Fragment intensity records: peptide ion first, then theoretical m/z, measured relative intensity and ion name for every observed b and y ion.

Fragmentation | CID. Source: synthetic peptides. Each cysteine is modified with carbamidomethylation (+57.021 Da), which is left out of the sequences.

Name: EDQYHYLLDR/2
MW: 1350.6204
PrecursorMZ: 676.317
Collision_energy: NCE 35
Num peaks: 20
245.08 11 b(2)
290.15 121 y(2)
337.13 22 b(5) 2+
373.14 99 b(3)
403.23 263 y(3)
408.72 110 y(6) 2+
490.25 88 y(7) 2+
516.31 560 y(4)
531.75 22 b(8) 2+
536.20 143 b(4)
554.28 472 y(8) 2+
611.80 417 y(9) 2+
679.38 154 y(5)
816.44 999 y(6)
836.32 263 b(6)
949.41 132 b(7)
979.50 461 y(7)
1062.49 143 b(8)
1107.56 55 y(8)
1177.52 296 b(9)

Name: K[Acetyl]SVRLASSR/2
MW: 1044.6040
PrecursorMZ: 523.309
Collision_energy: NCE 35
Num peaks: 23
175.12 549 y(1)
210.61 20 y(4) 2+
257.16 30 b(4) 2+
258.14 250 b(2)
262.15 200 y(2)
267.16 20 y(5) 2+
313.70 140 b(5) 2+
345.21 160 y(6) 2+
349.18 460 y(3)
357.21 240 b(3)
392.74 40 b(7) 2+
394.74 280 y(7) 2+
420.22 729 y(4)
436.25 90 b(8) 2+
438.26 280 y(8) 2+
533.30 919 y(5)
626.40 190 b(5)
689.41 100 y(6)
697.44 959 b(6)
784.47 809 b(7)
788.47 100 y(7)
871.50 999 b(8)
875.51 60 y(8)

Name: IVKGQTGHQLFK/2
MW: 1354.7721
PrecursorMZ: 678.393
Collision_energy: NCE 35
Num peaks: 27
213.16 36 b(2)
294.18 84 y(2)
314.19 24 b(6) 2+
341.25 48 b(3)
398.28 48 b(4)
407.27 193 y(3)
415.73 24 y(7) 2+
475.26 24 b(9) 2+
508.27 60 y(9) 2+
526.33 60 b(5)
531.81 72 b(10) 2+
535.32 84 y(4)
572.32 999 y(10) 2+
605.34 265 b(11) 2+
621.85 193 y(11) 2+
627.38 60 b(6)
672.38 24 y(5)
684.40 24 b(7)
729.40 132 y(6)
821.46 96 b(8)
830.45 193 y(7)
949.52 84 b(9)
958.51 72 y(8)
1015.53 674 y(9)
1062.61 180 b(10)
1143.63 156 y(10)
1209.67 132 b(11)

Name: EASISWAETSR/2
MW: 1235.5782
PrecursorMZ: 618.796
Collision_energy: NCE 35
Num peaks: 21
201.09 30 b(2)
262.15 60 y(2)
288.12 50 b(3)
363.20 210 y(3)
401.20 50 b(4)
418.70 10 y(7) 2+
475.24 30 y(8) 2+
488.24 50 b(5)
492.24 300 y(4)
518.76 80 y(9) 2+
554.28 20 y(10) 2+
563.28 619 y(5)
674.31 40 b(6)
745.35 50 b(7)
749.36 470 y(6)
836.39 999 y(7)
874.39 30 b(8)
949.47 90 y(8)
975.44 30 b(9)
1036.51 110 y(9)
1062.47 20 b(10)

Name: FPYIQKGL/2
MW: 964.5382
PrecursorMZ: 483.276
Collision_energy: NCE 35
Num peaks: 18
189.12 40 y(2)
223.14 10 y(4) 2+
245.13 170 b(2)
279.68 10 y(5) 2+
317.22 80 y(3)
361.22 150 y(6) 2+
389.22 20 b(6) 2+
408.19 140 b(3)
409.74 999 y(7) 2+
417.73 320 b(7) 2+
445.28 200 y(4)
521.28 50 b(4)
558.36 160 y(5)
649.33 200 b(5)
721.42 480 y(6)
777.43 80 b(6)
818.48 100 y(7)
834.45 60 b(7)

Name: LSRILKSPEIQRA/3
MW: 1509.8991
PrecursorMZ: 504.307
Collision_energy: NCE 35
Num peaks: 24
201.12 30 b(2)
246.16 50 y(2)
308.67 20 y(5) 2+
356.25 130 b(6) 2+
357.22 999 b(3)
374.21 170 y(3)
399.76 370 b(7) 2+
400.72 290 y(7) 2+
448.29 50 b(8) 2+
464.76 50 y(8) 2+
470.31 60 b(4)
487.30 599 y(4)
512.81 10 b(9) 2+
569.35 40 b(10) 2+
577.85 30 y(10) 2+
583.39 200 b(5)
616.34 240 y(5)
633.38 40 b(11) 2+
655.90 70 y(11) 2+
699.41 50 y(12) 2+
711.49 939 b(6)
713.39 490 y(6)
798.52 170 b(7)
800.43 120 y(7)

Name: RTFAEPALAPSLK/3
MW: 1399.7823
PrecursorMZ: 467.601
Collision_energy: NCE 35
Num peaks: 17
258.16 20 b(2)
303.16 60 b(5) 2+
314.71 90 y(6) 2+
351.68 210 b(6) 2+
387.20 300 b(7) 2+
398.75 999 y(8) 2+
405.22 20 b(3)
444.28 490 y(4)
476.26 70 b(4)
479.26 90 b(9) 2+
515.32 240 y(5)
605.30 619 b(5)
628.40 270 y(6)
699.44 50 y(7)
773.39 100 b(7)
796.49 80 y(8)
886.48 10 b(8)

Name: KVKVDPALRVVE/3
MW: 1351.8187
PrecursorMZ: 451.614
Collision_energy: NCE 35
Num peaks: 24
148.06 180 y(1)
228.17 40 b(2)
247.13 60 y(2)
285.68 779 b(5) 2+
308.19 20 y(5) 2+
334.21 40 b(6) 2+
343.71 50 y(6) 2+
346.20 80 y(3)
356.27 40 b(3)
369.73 340 b(7) 2+
392.24 999 y(7) 2+
426.27 60 b(8) 2+
499.29 20 y(9) 2+
502.30 160 y(4)
504.32 60 b(9) 2+
553.86 310 b(10) 2+
563.33 70 y(10) 2+
570.36 430 b(5)
603.39 659 b(11) 2+
612.87 390 y(11) 2+
615.38 470 y(5)
686.42 110 y(6)
738.45 20 b(7)
783.47 939 y(7)

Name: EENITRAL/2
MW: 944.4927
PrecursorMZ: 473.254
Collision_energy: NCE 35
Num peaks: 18
203.14 80 y(2)
230.65 30 y(4) 2+
259.09 40 b(2)
287.19 10 y(5) 2+
344.21 80 y(6) 2+
359.24 150 y(3)
372.19 40 b(6) 2+
373.14 40 b(3)
407.71 400 b(7) 2+
408.73 80 y(7) 2+
460.29 999 y(4)
486.22 30 b(4)
573.37 60 y(5)
587.27 60 b(5)
687.41 90 y(6)
743.37 50 b(6)
814.41 210 b(7)
816.46 50 y(7)